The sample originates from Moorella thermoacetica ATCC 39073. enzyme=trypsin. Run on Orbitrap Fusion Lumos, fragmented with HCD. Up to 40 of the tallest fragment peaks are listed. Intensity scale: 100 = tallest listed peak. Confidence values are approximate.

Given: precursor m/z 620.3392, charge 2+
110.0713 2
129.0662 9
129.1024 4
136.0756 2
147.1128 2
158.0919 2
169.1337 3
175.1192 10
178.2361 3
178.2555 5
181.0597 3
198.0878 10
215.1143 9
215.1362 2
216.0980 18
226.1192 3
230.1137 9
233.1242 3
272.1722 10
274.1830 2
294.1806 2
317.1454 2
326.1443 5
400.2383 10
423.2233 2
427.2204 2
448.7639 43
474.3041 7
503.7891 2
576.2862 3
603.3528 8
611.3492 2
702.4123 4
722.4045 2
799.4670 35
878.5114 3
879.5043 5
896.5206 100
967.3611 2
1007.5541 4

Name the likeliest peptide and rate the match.
- GASQPPVETVVR	very strong, 99%

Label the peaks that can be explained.
m/z 129.0662: b(2)+
m/z 158.0919: y(1)-NH3+
m/z 175.1192: y(1)+
m/z 198.0878: b(3)-H2O+
m/z 216.0980: b(3)+
m/z 226.1192: internal QP
m/z 294.1806: internal PPV
m/z 326.1443: b(4)-H2O+
m/z 400.2383: y(7)++
m/z 423.2233: internal PPVE
m/z 427.2204: internal PVET
m/z 448.7639: y(8)++
m/z 474.3041: y(4)+
m/z 503.7891: y(9)-H2O++
m/z 702.4123: y(6)+
m/z 799.4670: y(7)+
m/z 878.5114: y(8)-H2O+
m/z 896.5206: y(8)+
m/z 1007.5541: y(9)-NH3+

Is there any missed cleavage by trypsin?
None were missed.

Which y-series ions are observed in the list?
y1, y4, y6, y7 and y8.

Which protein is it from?
Acetyl-CoA carboxylase, biotin carboxyl carrier protein (Moth_1525, Q2RIA5), residues 262 to 273; it is shared, with other genes numbering 1.